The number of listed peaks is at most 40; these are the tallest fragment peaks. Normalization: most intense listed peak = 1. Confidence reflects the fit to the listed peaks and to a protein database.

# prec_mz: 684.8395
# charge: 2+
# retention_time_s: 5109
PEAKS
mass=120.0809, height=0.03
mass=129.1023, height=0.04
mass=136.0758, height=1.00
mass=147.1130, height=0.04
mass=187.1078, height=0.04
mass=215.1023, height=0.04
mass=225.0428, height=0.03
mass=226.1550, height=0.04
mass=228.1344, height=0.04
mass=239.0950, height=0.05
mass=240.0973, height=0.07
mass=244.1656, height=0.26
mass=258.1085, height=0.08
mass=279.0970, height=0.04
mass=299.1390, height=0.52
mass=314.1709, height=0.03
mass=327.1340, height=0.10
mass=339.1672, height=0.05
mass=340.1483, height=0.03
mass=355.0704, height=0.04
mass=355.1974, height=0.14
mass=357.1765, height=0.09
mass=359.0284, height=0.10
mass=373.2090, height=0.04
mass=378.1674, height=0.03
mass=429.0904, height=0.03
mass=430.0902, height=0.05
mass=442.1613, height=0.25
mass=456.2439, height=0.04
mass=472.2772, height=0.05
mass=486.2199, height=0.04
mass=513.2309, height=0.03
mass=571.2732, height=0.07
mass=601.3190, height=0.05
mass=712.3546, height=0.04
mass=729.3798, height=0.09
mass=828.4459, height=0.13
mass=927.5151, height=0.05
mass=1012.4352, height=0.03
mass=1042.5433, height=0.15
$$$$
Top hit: YYDVVQEVEPK
Conf.: secure, 99%
Monoisotopic mass: 1367.6609 Da
Fragment matches: y1-H2O (129.10), immonium Y (136.08), y1 (147.11), internal-DV-CO (187.11), internal-DV (215.10), y2-H2O (226.16), internal-VQ (228.13), internal-QE-H2O (240.10), y2 (244.17), internal-QE (258.11), internal-YD (279.10), a2 (299.14), internal-DVV (314.17), b2 (327.13), internal-VQE-H2O (339.17), y3-H2O (355.20), internal-VQE (357.18), y3 (373.21), internal-YDV (378.17), b3 (442.16), internal-VVQE (456.24), y4 (472.28), internal-QEVE (486.22), y5 (601.32), y6-NH3 (712.35), y6 (729.38), y7 (828.45), y8 (927.52), y9 (1042.54)

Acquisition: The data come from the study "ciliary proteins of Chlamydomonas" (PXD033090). The analysed material came from Chlamydomonas reinhardtii. The sample: strain: 21gr (CC-1690, mt+); genotype: wild type; material: cilia. Digested with trypsin. Instrument = Q Exactive HF; fragmentation = HCD.